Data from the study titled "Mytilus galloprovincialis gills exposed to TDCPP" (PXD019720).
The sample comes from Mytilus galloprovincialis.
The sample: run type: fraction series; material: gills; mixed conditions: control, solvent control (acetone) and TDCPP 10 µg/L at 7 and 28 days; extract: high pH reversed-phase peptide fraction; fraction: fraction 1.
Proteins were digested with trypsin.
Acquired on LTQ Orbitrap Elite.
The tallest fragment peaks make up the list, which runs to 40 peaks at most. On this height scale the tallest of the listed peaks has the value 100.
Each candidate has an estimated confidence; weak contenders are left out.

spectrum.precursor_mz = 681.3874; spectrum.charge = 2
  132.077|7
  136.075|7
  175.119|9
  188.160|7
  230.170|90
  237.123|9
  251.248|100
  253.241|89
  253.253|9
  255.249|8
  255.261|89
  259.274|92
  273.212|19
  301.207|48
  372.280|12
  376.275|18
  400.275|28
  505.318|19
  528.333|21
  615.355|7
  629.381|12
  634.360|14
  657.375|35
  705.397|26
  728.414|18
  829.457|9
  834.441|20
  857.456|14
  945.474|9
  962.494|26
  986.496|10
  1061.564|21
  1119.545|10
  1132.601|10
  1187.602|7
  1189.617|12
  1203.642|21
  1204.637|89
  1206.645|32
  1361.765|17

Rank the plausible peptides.
#1 (+229.16)-AVQEAEEK(+229.16) [near certain]

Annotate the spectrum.
y_1 = 376.275 | y_2 = 505.318 | y_3 = 634.360 | y_4 = 705.397 | y_5 = 834.441 | y_6 = 962.494 | y_7 = 1061.564 | b_1 = 301.207 | b_2 = 400.275 | b_3 = 528.333 | b_4 = 657.375 | b_5 = 728.414 | b_6 = 857.456 | b_7 = 986.496 | y_6-NH3 = 945.474 | a_1 = 273.212 | a_2 = 372.280 | a_4 = 629.381 | a_6 = 829.457 | p = 1361.765 | cleaved tag = 230.170

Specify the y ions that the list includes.
y1, y2, y3, y4, y5, y6 and y7.

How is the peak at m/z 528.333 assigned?
The peak at m/z 528.333 is assigned to b_3, which represents the first 3 residues (AVQ), charge 1+.

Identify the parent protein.
Trichohyalin-plectin-homology domain-containing protein (MGAL_10B032297, A0A8B6CA14), residues 346 to 353.